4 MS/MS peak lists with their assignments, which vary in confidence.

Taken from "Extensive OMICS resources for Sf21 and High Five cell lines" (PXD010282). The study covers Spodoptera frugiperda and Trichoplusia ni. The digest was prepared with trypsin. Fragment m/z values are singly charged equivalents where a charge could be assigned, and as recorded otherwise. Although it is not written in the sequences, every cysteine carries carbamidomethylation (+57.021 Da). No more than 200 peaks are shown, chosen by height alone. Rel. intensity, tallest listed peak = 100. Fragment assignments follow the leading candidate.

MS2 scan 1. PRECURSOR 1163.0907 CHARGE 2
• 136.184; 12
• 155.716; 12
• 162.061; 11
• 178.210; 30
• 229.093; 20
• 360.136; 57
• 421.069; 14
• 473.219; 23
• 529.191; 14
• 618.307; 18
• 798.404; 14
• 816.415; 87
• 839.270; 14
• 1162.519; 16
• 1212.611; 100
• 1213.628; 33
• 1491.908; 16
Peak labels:
ion	m/z
y6	618.307
y8 +PT	816.415
y12	1212.611
b2 +[+43.0058]-AN	229.093
b3 +M	360.136
b4 +I	473.219
y8-H2O	798.404
Putative peptide: [+43.0058]-ANMIAQNLTIPALDPTPSEASK [0.40]; or none of these [0.60]

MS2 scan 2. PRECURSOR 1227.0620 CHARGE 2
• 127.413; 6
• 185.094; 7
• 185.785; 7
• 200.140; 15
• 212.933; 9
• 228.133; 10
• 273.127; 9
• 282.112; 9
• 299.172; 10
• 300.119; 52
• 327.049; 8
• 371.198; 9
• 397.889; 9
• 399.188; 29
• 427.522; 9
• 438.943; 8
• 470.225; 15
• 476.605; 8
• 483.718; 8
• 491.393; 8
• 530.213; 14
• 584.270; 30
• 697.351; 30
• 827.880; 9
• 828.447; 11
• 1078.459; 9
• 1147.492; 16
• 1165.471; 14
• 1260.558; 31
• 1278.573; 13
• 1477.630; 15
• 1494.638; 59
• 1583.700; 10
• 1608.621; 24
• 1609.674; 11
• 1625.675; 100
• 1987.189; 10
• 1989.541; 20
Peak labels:
ion	m/z
y8	828.447
b4	530.213
b8	1078.459
b9 +S	1165.471
b10 +I	1278.573
b12 +SE	1494.638
b13 +M	1625.675
b9-H2O	1147.492
b10-H2O	1260.558
ANL internal	299.172
PSD internal	300.119
PSDV internal	399.188
PSDVA internal	470.225
PSDVAN internal	584.270
Putative peptide: [+43.0058]-DIEEFYHTSISEMPSDVANLI [0.30]; or none of these [0.70]

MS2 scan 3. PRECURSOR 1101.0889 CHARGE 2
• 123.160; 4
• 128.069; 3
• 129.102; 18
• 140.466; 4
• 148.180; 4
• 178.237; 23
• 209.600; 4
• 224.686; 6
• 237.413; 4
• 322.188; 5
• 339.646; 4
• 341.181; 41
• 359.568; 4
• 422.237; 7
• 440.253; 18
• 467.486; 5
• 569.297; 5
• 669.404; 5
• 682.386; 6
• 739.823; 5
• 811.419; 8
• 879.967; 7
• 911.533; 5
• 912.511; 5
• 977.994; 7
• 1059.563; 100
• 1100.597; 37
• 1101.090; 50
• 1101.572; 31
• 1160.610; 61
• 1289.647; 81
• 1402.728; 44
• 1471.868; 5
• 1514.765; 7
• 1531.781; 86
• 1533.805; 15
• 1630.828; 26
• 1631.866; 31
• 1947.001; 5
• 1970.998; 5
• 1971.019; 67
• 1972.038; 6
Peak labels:
ion	m/z
y2 +FR	322.188
y10	1059.563
y11 +T	1160.610
y12 +E	1289.647
y13 +I	1402.728
y14 +E	1531.781
y15 +V	1630.828
y16++ +K	879.967
y18 +PD	1971.019
b6	669.404
b8 +EI	911.533
y14-NH3	1514.765
KPD internal	341.181
PDKV internal	440.253
PDKVE internal	569.297
y18 iso1	1972.038
Putative peptide: TKPDKVEIETPGILNGGEFR with an M+1 precursor [0.90]

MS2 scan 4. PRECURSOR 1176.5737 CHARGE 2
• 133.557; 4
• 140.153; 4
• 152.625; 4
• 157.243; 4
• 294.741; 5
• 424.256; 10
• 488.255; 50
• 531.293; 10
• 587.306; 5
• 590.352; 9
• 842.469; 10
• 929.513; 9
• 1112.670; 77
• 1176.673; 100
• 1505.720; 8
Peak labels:
ion	m/z
y5	531.293
y8 +PTL	842.469
y9 +S	929.513
y14	1505.720
Putative peptide: LSN[+0.9840]GFVVESCETVSPTLGNNVK [0.60]; or none of these [0.40]